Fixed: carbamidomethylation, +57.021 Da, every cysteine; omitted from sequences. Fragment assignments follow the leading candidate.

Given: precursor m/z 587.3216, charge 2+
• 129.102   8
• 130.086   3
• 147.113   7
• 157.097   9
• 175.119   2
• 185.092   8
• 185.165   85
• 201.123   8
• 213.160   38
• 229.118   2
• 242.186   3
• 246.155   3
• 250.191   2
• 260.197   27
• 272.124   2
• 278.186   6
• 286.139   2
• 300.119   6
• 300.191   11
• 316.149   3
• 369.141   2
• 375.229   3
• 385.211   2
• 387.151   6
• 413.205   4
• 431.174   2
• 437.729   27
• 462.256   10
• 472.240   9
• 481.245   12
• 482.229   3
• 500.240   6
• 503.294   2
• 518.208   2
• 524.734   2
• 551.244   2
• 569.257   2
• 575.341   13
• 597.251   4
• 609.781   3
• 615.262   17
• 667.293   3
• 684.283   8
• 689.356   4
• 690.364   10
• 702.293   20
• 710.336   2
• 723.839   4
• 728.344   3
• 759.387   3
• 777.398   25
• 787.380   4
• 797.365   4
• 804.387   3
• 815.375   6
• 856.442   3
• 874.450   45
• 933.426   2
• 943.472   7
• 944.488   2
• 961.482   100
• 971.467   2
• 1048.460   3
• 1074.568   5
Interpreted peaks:
mz,ion
147.113,y1 +K
260.197,y2 +I
462.256,y4 +SD
575.341,y5 +L
690.364,y6 +D
777.398,y7 +S
874.450,y8 +P
437.729,y8²⁺
961.482,y9 +S
481.245,y9²⁺
1074.568,y10 +I
213.160,b2 +VI
300.191,b3 +S
129.102,y1-H2O
130.086,y1-NH3
242.186,y2-H2O
759.387,y7-H2O
856.442,y8-H2O
943.472,y9-H2O
472.240,y9-H2O²⁺
185.165,a2
157.097,internal SP-CO
185.092,internal SP
201.123,internal IS
229.118,internal DL
272.124,internal SPS
300.119,internal PSD
316.149,internal SDL
387.151,internal SPSD
413.205,internal PSDL
431.174,internal DLSD
615.262,internal PSDLSD
Rank 1: VISPSDLSDIK, probability 99%
Monoisotopic mass: 1172.6289 Da; Mass error: -0.2 ppm; Share of listed intensity explained: 82%; Organism: Homo sapiens; Residues whose order the peaks leave open: S8-D9

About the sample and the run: The sample derives from Homo sapiens. Fragment ions were generated by HCD.